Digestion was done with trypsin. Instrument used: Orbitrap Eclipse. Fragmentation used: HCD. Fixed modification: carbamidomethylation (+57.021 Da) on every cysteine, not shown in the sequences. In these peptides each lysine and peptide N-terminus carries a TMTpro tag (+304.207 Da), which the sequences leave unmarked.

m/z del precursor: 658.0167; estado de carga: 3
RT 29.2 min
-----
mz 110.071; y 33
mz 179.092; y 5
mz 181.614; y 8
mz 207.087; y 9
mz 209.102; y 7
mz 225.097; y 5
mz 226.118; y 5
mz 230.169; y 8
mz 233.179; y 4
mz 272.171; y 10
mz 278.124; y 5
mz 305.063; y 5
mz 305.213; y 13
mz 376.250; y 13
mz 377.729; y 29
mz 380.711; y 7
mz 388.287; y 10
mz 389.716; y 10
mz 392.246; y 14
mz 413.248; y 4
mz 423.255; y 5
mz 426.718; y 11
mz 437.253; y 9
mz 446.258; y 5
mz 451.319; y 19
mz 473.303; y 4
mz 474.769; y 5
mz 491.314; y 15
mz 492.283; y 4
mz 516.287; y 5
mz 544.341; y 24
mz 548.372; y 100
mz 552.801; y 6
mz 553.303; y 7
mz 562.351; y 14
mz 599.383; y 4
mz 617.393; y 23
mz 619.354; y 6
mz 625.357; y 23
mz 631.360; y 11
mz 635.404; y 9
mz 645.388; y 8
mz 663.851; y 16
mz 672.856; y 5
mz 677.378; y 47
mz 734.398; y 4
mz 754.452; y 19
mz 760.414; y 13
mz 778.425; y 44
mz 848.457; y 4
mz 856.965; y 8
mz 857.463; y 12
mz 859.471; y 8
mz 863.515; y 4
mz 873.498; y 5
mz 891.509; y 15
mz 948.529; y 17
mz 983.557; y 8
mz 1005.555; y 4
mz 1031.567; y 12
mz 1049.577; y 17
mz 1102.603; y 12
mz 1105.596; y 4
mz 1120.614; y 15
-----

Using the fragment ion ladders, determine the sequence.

The precursor's neutral mass is 1971.028 Da, given m/z 658.0167 and charge 3+.

b ions, from the N-terminus, starting at a proton (1.007):
b1 392.246: +391.239 = S with the terminal +304.21
b2 491.314: +99.068 = V
b3 562.351: +71.037 = A
b4 677.378: +115.027 = D
b5 778.425: +101.047 = T
b6 891.509: +113.084 = L/I
b7 948.529: +57.020 = G
b8 1049.577: +101.048 = T
b9 1120.614: +71.037 = A
End of the b ladder to MH+ - H2O: 833.41 = a stretch of undetermined residues

Together the steps give SVADTLGTA(833.41 Da), with each open stretch written as its mass. L = Leu or Ile.

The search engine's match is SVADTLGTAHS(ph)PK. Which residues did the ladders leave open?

833.41 Da is HS(ph)PK(tmtpro), whose residues add up to 833.412.
Peptide mass: 1971.032 Da (calculated).

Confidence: 99%
Peaks accounted for: 451.319: y1, 548.372: y2, 426.718: y4^2, 392.246: b1, 491.314: b2, 562.351: b3, 677.378: b4, 778.425: b5, 891.509: b6, 948.529: b7, 1049.577: b8, 1120.614: b9, 617.393: y3-H3PO4, 754.452: y4-H3PO4, 377.729: y4-H3PO4^2, 413.248: y5-H3PO4^2, 983.557: y7-H3PO4, 492.283: y7-H3PO4^2, 473.303: b2-H2O, 544.341: b3-H2O, 760.414: b5-H2O, 873.498: b6-H2O, 1031.567: b8-H2O, 1102.603: b9-H2O, 663.851: b11-H3PO4^2, 863.515: a6, 625.357: prec-H3PO4^3, 209.102: int AH, 305.063: int HS(ph), 110.071: immonium H, 305.213: intact tag